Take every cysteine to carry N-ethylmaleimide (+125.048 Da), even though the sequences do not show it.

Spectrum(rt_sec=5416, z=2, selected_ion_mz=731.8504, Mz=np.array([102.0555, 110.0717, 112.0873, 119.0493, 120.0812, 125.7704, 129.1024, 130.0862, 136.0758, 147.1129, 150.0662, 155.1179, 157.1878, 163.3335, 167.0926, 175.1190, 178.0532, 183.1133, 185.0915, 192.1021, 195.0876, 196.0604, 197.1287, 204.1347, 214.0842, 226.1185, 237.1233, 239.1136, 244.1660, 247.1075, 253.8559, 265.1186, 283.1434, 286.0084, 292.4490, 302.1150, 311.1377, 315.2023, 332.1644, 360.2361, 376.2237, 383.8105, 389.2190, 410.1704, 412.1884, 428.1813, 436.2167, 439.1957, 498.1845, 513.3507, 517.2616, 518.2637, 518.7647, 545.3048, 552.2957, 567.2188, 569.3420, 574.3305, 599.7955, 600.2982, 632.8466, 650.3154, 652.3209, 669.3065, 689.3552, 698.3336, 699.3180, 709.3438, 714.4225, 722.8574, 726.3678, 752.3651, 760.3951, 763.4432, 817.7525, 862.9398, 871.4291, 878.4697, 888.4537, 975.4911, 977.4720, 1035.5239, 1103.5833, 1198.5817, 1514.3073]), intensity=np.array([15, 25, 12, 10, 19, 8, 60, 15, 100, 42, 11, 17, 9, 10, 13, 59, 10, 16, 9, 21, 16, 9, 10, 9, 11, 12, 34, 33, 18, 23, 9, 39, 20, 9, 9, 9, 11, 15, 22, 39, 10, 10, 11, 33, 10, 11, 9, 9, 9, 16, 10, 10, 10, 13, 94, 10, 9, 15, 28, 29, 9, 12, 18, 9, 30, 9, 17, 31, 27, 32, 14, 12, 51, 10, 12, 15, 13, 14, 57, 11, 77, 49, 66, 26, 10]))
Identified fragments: y1 +R 175.1190, y3 +GK 360.2361, y5 +VD 574.3305, y6 +D 689.3552, y7 +A 760.3951, y8 +Q 888.4537, y9 +F 1035.5239, y9++ 518.2637, y10 +Y 1198.5817, y10++ 599.7955, y11++ +T 650.3154, b2 +YT 265.1186, b3 +Y 428.1813, y8-NH3 871.4291, y8-NH3++ 436.2167, b2-H2O 247.1075, b3-H2O 410.1704, a2 237.1233, TYF internal 412.1884, YFQ internal 439.1957, imm. R-NH3 112.0873, imm. F 120.0812, imm. Y 136.0758, y9++ isotope 518.7647, y10++ isotope 600.2982
Interpretation: YTYFQADVDGKR, 99%
Formula: C66H95N17O21; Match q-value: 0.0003; Taxon: Drosophila melanogaster; Observed mass: 1461.686 Da; Stretches of unproven order: V8-D9, G10-K11

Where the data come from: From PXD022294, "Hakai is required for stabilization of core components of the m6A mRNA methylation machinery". This sample is of Drosophila melanogaster origin. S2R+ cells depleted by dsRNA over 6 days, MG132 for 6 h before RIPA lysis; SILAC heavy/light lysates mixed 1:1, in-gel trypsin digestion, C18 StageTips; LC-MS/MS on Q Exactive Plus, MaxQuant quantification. Sample details: strain: S2R+; material: cells; genotype: control knockdown (lacZ dsRNA). The peptides result from digestion with trypsin. Setup: Q Exactive Plus, HCD.